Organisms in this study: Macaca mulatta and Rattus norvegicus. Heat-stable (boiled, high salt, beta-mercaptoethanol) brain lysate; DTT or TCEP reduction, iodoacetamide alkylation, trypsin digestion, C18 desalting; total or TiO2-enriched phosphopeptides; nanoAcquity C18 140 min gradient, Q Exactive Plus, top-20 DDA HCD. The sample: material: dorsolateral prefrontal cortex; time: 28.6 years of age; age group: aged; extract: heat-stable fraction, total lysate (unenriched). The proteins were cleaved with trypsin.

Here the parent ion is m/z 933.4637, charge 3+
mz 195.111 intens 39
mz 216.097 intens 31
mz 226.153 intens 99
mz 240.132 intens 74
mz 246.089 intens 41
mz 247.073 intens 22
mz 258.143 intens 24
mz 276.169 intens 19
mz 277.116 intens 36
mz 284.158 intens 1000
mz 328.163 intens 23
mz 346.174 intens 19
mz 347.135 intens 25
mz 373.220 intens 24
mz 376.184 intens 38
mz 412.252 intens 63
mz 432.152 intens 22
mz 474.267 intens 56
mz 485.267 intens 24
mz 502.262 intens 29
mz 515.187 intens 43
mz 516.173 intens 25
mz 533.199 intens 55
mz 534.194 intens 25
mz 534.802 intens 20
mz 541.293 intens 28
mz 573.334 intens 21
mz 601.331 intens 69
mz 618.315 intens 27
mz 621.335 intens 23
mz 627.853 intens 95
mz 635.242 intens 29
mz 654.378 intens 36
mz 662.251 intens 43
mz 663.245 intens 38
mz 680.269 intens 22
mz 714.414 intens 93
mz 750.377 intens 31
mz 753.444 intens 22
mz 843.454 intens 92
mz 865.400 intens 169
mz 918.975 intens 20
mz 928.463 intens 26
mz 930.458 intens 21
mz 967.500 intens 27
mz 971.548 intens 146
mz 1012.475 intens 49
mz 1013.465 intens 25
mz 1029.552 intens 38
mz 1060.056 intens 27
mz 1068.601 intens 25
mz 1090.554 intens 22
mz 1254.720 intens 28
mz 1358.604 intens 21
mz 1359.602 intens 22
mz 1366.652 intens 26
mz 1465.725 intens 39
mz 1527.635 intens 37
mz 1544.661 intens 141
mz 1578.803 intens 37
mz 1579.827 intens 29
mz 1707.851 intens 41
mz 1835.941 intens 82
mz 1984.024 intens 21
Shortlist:
1. ADMNTFPTFKFEDPKFEVIEKPPA - high, 90%
Calculated monoisotopic mass: 2797.3673 Da
Mass error: +0.7 ppm
Intensity explained: 70%
Precursor neutral mass: 2797.369 Da
Order taken from the database: A1-N4, P7-D13, P14-K15, F16-E17, P22-A24
Marked peaks: int(PP) at 195.111; int(NT) at 216.097; int(PK) at 226.153; int(EK-H2O) at 240.132; int(MN) at 246.089; int(DM) at 247.073; int(EK) at 258.143; int(FK) at 276.169; int(FE) at 277.116; y3 at 284.158; int(TFP-H2O) at 328.163; int(TFP) at 346.174; int(MNT) at 347.135; int(PKF) at 373.220; int(FEV) at 376.184; y4 at 412.252; b4 at 432.152; int(PTFK) at 474.267; int(PKFE) at 502.262; b5-H2O at 515.187; b5-NH3 at 516.173; b5 at 533.199; y5 at 541.293; int(PKFEV) at 601.331; int(PTFKF) at 621.335; y11++ at 627.853; y6 at 654.378; b6-H2O at 662.251; b6-NH3 at 663.245; b6 at 680.269; int(PKFEVI) at 714.414; int(PTFKFE) at 750.377; y7 at 753.444; y9 at 1029.552; y18++ at 1060.056; b13-NH3 at 1527.635; b13 at 1544.661